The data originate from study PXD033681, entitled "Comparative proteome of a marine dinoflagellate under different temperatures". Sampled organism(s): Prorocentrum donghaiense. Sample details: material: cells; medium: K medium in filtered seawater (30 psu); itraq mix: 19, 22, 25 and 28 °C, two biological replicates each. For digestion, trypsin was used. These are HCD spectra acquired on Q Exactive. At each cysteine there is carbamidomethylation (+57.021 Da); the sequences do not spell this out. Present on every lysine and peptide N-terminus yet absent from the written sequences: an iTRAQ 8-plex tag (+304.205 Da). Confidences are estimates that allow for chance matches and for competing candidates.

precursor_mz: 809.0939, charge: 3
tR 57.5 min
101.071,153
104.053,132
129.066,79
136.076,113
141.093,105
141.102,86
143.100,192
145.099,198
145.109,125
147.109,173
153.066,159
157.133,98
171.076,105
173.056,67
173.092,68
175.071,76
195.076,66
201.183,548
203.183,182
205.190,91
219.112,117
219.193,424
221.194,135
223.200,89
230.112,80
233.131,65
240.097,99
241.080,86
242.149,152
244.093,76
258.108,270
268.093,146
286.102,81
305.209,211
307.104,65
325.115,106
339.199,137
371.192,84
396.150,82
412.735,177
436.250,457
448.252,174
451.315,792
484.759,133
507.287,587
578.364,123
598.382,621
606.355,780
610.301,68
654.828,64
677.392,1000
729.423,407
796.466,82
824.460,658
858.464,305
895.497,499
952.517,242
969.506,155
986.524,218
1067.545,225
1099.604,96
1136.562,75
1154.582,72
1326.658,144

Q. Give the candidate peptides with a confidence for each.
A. MAVAFAGN[+0.9840]STAIQEMFK [0.99]

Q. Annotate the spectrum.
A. Imm-Q (101.071) | Imm-M (104.053) | int AG (129.066) | int GN[+0.9840] (173.056) | int TA (173.092) | int AF (219.112) | int QE-CO (230.112) | int QE-H2O (240.097) | int IQ (242.149) | int AGN[+0.9840] (244.093) | int QE (258.108) | cleaved tag (305.209) | int IQE (371.192) | b1 (436.250) | y1 (451.315) | y5-H2O^2 (484.759) | b2 (507.287) | a3 (578.364) | y2 (598.382) | b3 (606.355) | b4 (677.392) | y3 (729.423) | a5 (796.466) | b5 (824.460) | y4 (858.464) | b6 (895.497) | b7 (952.517) | y5 (986.524) | b8 (1067.545) | y6 (1099.604) | b9-H2O (1136.562) | b9 (1154.582) | b11 (1326.658)

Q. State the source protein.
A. Tubulin alpha chain (PCOR1329_LOCUS55363, A0ABN9V7E1, Prorocentrum cordatum), residues 108 to 124; the same sequence is also encoded elsewhere (other genes: 21).